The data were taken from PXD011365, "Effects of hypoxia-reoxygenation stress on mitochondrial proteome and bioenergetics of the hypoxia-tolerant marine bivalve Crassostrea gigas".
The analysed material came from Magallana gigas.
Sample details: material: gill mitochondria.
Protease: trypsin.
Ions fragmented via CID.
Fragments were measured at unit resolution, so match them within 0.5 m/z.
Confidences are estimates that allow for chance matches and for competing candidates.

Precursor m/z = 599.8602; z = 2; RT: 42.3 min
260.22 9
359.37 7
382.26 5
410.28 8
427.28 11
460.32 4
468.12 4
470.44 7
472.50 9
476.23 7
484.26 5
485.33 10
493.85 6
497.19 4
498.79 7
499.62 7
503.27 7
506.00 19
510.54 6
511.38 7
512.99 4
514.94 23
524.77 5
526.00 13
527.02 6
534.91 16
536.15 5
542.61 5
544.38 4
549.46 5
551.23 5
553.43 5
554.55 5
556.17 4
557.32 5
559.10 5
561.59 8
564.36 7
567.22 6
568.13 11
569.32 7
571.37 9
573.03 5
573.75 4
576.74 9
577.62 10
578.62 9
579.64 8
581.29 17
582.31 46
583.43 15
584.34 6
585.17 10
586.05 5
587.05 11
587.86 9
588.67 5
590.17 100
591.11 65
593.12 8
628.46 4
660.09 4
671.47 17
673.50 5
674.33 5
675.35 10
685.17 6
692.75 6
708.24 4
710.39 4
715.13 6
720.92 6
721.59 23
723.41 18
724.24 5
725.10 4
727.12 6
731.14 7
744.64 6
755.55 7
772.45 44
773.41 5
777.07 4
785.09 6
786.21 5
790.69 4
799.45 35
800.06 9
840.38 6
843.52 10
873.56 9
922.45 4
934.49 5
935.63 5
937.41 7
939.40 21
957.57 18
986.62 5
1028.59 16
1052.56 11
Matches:
* AVANATAQLVLK 99%
Mods: none; Formula: C53H95N15O16; Precursor error: -1.9 ppm; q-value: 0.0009; Measured neutral mass: 1197.706 Da
Explained peaks:
- 260.22: y2
- 359.37: y3
- 671.47: y6
- 772.45: y7
- 843.52: y8
- 957.57: y9
- 1028.59: y10
- 514.94: y10++
- 427.28: b5
- 840.38: b9
- 1052.56: b11
- 410.28: b5-NH3
- 581.29: b7-H2O
- 710.39: b8-NH3
- 922.45: b10-NH3
- 582.31: y5-H2O or b7-NH3
- 773.41: y7 iso1